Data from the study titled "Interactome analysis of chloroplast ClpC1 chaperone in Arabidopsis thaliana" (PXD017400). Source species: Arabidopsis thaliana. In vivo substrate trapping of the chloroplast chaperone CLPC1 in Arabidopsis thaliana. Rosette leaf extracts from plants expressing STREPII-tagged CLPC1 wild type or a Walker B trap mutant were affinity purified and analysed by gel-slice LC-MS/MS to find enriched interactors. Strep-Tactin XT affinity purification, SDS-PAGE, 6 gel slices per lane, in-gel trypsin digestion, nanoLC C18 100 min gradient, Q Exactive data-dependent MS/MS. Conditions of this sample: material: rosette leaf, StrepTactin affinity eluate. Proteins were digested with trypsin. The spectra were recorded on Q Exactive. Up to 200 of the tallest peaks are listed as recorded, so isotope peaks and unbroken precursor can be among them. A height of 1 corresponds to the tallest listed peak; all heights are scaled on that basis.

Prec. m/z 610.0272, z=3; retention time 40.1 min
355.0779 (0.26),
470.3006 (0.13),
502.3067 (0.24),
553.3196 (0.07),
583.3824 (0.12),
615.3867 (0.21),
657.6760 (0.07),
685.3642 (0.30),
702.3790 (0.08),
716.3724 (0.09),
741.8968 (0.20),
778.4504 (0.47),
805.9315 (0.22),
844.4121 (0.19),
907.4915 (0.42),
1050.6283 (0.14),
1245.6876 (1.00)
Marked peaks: y4 = 502.31; y5 = 615.39; y6 = 778.45; y7 = 907.49; y10 = 1245.69; b4 = 470.30; b5 = 583.38; b9 = 1050.63
Top candidate: LLDKIPLQEYLLDVR
Confidence: 90%
Cleavages seen: 6 of 14
Order not fixed by the main ion series: L1-K4, P6-Q8, L12-R15